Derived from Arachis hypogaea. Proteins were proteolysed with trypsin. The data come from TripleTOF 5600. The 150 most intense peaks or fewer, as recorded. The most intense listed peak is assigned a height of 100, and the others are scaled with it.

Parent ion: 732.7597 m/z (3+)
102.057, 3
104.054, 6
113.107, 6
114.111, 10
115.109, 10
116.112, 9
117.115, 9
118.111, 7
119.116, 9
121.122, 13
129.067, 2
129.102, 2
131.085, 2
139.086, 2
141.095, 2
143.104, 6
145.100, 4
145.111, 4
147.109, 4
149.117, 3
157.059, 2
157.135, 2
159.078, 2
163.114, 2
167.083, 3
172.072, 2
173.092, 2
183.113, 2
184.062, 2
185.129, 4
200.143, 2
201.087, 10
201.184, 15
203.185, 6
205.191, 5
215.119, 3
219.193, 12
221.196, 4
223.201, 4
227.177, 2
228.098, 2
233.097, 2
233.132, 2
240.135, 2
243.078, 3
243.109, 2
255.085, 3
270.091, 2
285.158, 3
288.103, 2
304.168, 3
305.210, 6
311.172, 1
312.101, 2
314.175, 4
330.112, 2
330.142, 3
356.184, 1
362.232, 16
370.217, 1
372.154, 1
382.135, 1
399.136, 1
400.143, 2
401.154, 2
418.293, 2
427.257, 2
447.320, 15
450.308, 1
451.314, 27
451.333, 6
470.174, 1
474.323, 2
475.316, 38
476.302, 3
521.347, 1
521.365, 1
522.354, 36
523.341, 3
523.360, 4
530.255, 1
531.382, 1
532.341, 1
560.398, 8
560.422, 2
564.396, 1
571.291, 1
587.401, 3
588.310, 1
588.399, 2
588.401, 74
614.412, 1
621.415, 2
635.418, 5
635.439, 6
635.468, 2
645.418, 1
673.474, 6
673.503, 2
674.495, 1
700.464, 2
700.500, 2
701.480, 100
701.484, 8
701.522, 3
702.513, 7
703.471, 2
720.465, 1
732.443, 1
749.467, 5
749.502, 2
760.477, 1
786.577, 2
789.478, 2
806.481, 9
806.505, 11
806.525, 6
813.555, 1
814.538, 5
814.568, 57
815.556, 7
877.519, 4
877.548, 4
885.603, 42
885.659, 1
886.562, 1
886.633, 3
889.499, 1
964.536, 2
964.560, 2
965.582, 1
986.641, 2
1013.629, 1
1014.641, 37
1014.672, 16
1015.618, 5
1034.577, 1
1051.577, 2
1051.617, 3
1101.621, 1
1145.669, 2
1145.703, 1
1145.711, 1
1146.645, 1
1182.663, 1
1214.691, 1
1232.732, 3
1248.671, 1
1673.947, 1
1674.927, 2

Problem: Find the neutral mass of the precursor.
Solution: With 1.00728 as the proton mass, (m/z − 1.00728) × 3 = 2195.257 Da.

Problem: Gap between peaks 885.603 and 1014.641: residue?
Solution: The gap comes to 129.038. The residue that fits is glutamate (E), residue mass 129.043.

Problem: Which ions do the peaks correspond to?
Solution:
b3: 588.401
b5: 814.568
b6: 885.603
b2: 475.316
b7: 1014.641
y2: 522.354
y1: 451.314
b1: 362.232
a2: 447.320
reporter: 121.122
y5: 806.505
reporter: 114.111
reporter: 115.109
int(AE): 201.087
reporter: 117.115
reporter: 116.112
reporter: 119.116
b4: 701.484
a3: 560.398
reporter: 118.111
reporter: 113.107
y3: 635.439
imm M: 104.054
tag ion: 305.210
y4: 749.467
int(LA): 185.129
y2 13C: 523.360
y6: 877.548
y8: 1051.617
b9: 1232.732
int(SAGN): 330.142
y7: 964.560
int(GN): 172.072
y5-NH3: 789.478
int(AGN): 243.109
int(LL): 227.177
int(LA-CO): 157.135
a5: 786.577
b8: 1145.669
int(AE-CO): 173.092
int(LLAE): 427.257
b14: 1674.927
b9-H2O: 1214.691
y9: 1182.663
y8-NH3: 1034.577

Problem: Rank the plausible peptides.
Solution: {"(itraq8)-GLLLLAEMSSAGNLAK(itraq8)": 0.99}

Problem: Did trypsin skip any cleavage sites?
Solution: No.

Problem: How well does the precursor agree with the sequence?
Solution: Compared with the calculated m/z (732.7676), the error amounts to -10.7 ppm.

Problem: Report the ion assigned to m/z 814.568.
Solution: m/z 814.568, ion b5, the first 5 residues (GLLLL), charge 1+.